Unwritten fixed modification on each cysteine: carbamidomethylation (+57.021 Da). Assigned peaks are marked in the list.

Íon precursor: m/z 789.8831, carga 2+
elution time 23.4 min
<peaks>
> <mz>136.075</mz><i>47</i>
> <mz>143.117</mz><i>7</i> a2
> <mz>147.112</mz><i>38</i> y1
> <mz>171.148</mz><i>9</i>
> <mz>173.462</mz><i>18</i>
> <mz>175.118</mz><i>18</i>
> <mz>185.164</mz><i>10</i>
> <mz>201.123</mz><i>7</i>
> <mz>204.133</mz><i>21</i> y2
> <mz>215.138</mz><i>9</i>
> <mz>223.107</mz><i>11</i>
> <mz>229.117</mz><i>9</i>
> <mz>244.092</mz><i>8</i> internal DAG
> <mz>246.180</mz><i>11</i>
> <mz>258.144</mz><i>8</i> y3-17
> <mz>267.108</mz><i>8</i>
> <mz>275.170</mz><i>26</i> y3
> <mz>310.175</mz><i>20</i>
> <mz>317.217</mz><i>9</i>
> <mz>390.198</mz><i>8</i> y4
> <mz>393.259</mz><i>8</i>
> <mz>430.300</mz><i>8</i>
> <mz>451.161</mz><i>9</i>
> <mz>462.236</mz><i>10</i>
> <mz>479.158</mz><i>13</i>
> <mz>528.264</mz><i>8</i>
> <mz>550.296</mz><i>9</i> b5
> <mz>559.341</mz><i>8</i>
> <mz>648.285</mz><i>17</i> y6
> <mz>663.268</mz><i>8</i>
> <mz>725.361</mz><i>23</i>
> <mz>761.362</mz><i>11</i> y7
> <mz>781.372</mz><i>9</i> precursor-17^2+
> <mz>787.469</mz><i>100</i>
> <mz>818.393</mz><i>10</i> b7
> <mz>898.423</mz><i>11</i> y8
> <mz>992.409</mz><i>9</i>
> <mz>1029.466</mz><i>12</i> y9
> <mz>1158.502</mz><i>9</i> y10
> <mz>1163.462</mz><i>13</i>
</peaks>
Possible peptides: {"IGIHEMHIEEDAGK": "high, 99%"}
Modified residues: none
Chemical formula: C67H107N19O23S
Precursor error: +0.5 ppm
Bonds covered: 9 of 13
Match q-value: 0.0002
Neutral mass: 1577.752 Da
Residues the ladder does not order: I1-H4

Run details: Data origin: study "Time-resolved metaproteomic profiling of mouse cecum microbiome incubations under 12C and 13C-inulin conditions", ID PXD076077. Cleavage enzyme: trypsin. The fragmentation method was HCD, and the measurements were made on Orbitrap Fusion.